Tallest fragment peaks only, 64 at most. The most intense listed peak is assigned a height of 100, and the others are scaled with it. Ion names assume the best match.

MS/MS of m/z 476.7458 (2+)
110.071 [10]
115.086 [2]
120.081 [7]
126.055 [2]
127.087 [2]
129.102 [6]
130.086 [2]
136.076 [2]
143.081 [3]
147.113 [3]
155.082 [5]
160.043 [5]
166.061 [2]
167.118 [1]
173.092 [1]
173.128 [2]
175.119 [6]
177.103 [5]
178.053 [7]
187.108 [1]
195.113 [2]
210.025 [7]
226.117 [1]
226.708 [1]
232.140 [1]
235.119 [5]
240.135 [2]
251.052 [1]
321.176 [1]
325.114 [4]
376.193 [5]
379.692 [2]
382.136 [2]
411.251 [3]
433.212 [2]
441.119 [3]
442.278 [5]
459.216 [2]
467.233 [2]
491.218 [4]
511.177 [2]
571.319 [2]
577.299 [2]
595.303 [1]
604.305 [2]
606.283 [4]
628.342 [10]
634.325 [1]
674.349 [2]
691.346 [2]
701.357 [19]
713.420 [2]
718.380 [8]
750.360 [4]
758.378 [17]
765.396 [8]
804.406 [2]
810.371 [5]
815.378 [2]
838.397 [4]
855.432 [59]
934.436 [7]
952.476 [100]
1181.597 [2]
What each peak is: 175.119: y(1)+ | 376.193: y(3)+ | 491.218: y(4)+ | 604.305: y(5)+ | 701.357: y(6)+ | 758.378: y(7)+ | 379.692: y(7)++ | 855.432: y(8)+ | 195.113: b(2)+ | 577.299: b(6)+ | 691.346: b(7)+ | 838.397: y(8)-NH3+ | 177.103: b(2)-H2O+ | 167.118: a(2)+
Interpretation: PPGPIDNSR
How sure: confident
Elemental formula: C40H65N13O14 | Calculated monoisotopic mass: 951.4774 Da | Precursor error: -0.4 ppm | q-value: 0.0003 | Source protein: Ubiquitin carboxyl-terminal hydrolase 20 (USP20, Q9Y2K6) | Residues: 839-847 | Specificity: one end was not made by the enzyme | Residues the ladder does not order: none

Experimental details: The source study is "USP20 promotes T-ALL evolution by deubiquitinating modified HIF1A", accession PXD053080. This one is from Homo sapiens. Sample details: material: cell lysate immunoprecipitate; genotype: USP20-Flag overexpression; treatment: anti-Flag (USP20-Flag) pull-down. Enzymatic digestion was performed using trypsin. Instrument | Orbitrap Exploris 480. The software merged each recognised isotope cluster into one peak at charge 1.